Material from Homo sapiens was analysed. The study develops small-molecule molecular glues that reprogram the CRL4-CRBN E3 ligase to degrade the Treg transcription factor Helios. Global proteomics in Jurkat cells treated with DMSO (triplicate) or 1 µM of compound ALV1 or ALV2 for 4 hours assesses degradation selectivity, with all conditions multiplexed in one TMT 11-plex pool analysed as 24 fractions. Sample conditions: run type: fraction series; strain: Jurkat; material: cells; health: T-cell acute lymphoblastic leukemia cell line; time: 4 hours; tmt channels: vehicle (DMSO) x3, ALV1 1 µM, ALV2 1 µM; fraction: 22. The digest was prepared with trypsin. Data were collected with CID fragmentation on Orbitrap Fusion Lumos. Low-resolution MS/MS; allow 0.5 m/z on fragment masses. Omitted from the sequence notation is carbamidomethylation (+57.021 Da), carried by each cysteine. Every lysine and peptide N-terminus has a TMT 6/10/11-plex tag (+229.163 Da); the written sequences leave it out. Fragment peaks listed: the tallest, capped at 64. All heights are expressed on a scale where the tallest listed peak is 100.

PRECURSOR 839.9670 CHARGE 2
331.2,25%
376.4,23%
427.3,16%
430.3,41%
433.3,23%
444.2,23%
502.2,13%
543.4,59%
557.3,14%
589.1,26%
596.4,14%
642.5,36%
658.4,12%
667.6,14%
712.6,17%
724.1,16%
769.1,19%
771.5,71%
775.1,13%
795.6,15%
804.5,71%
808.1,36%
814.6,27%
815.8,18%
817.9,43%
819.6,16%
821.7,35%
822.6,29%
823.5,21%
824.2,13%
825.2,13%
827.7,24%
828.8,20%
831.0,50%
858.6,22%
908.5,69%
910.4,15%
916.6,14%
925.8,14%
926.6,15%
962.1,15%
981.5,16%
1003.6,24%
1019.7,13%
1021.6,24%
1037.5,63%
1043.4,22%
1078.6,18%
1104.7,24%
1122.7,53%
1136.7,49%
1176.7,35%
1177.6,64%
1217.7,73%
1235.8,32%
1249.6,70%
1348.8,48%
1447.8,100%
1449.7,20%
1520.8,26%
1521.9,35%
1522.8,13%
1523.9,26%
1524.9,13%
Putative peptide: TVLVESYTLPDGR - very strong
Modifications: only the fixed ones | Precursor error: +3.2 ppm | Explained intensity: 55% | Bond coverage: 10 of 12 | Protein's organism: Homo sapiens | Cleavage: one end was not made by the enzyme | Residues whose order the peaks leave open: P10-D11, G12-R13
Fragment matches: b(1) = 331.2 | y(4)-NH3 = 427.3 | b(2) = 430.3 | y(4) = 444.2 | b(3) = 543.4 | y(5) = 557.3 | b(4) = 642.5 | y(6) = 658.4 | b(5) = 771.5 | y(7)-NH3 = 804.5 | precursor-H2O²⁺ = 831.0 | b(6) = 858.6 | y(8) = 908.5 | b(7)-H2O = 1003.6 | b(7) = 1021.6 | y(9) = 1037.5 | b(8)-H2O = 1104.7 | b(8) = 1122.7 | y(10) = 1136.7 | b(9)-H2O = 1217.7 | b(9) = 1235.8 | y(11) = 1249.6 | y(12) = 1348.8 | b(11) = 1447.8